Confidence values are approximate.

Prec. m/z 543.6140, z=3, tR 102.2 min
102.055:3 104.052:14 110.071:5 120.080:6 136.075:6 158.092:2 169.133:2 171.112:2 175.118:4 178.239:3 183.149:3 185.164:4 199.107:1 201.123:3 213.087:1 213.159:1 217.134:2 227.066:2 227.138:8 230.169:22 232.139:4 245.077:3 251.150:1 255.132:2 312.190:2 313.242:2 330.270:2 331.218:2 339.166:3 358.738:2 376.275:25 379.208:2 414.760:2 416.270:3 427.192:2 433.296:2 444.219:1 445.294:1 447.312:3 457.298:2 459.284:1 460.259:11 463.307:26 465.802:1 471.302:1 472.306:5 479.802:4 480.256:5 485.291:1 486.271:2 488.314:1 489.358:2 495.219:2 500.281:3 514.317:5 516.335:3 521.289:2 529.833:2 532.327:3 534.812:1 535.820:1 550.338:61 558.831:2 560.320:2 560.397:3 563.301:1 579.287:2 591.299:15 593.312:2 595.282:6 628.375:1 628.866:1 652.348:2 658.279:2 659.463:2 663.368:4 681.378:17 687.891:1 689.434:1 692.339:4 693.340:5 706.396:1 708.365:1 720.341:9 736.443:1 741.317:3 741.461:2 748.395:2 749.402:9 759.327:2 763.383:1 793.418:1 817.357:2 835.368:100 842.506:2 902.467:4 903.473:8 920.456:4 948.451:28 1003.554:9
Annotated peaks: 376.28 y1 +K[TMT6plex] | 463.31 y2 +S | 550.34 y3 +S | 681.38 y4 +M | 331.22 b1 +[TMT6plex]-T | 460.26 b2 +E | 591.30 b3 +M | 720.34 b4 +E | 835.37 b5 +D | 948.45 b6 +L | 445.29 y2-H2O | 532.33 y3-H2O | 663.37 y4-H2O | 817.36 b5-H2O | 563.30 a3 | 920.46 a6 | 227.07 internal-ED-H2O | 245.08 internal-ED | 102.06 immonium E | 104.05 immonium M | 230.17 intact tag
Best candidate: [TMT6plex]-TEMEDLMSSK[TMT6plex] (99%)
Modifications: a TMT 6/10/11-plex tag on the N-terminus and a TMT 6/10/11-plex tag on K10 | Monoisotopic mass: 1627.8203 Da | Mass error: -0.1 ppm | Cleavages seen: 9 of 9 | Species: Felis catus | Observed mass: 1627.820 Da | Order not shown by the fragments: none

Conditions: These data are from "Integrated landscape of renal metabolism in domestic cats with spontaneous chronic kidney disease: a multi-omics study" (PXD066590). Species of origin: Felis catus. The sample: material: kidney cortex. Proteolysis was carried out with trypsin. MS instrument: Orbitrap Fusion Lumos.